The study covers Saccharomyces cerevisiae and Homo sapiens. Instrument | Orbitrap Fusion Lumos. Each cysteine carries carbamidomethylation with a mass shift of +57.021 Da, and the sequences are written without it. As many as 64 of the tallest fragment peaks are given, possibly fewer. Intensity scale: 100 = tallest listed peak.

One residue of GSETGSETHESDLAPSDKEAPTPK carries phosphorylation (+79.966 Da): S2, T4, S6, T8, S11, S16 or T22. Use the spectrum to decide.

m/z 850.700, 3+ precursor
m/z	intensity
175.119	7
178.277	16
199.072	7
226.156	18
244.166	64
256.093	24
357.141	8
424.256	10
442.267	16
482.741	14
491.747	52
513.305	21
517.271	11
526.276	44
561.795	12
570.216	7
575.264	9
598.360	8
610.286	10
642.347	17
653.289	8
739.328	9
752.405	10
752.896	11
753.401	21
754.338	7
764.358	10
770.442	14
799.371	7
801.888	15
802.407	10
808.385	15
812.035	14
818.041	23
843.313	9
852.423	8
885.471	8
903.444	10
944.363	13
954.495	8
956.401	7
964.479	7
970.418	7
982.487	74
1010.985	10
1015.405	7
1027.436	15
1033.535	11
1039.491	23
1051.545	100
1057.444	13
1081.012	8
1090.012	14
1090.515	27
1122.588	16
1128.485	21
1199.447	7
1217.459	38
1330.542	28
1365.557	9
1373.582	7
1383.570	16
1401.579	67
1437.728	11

Localization to S16 is in line with b12 at 1217.459, b13 at 1330.542 and b14 at 1401.579; localization to S11 is not. y4 at 442.267, y5 at 513.305 and y6 at 642.347 can be matched with the modification on S16, but not with it on T22. Checked against b12 at 1217.459, b13 at 1330.542 and b14 at 1401.579: S16 fits, no fit for T8. The modification resides on S16; written in full, GSETGSETHESDLAPS[Phospho]DKEAPTPK.

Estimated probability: 0.99
Assigned peaks: 226.156 y2-H2O, 244.166 y2, 256.093 b3-H2O, 357.141 b4-H2O, 424.256 y4-H2O, 442.267 y4, 513.305 y5, 526.276 y10-H3PO4++, 561.795 y11-H3PO4++, 575.264 y10++, 642.347 y6, 770.442 y7, 818.041 precursor-H3PO4+++, 852.423 y16-H3PO4++, 885.471 y8, 954.495 y9-H3PO4, 970.418 b19-H3PO4++, 1010.985 y19-H3PO4++, 1015.405 b10, 1039.491 y20-H3PO4++, 1051.545 y10-H3PO4, 1090.012 y21-H3PO4++, 1090.515 y21-H3PO4++ isotope, 1122.588 y11-H3PO4, 1199.447 b12-H2O, 1217.459 b12, 1330.542 b13, 1373.582 a14, 1383.570 b14-H2O, 1401.579 b14, 1437.728 y14-H3PO4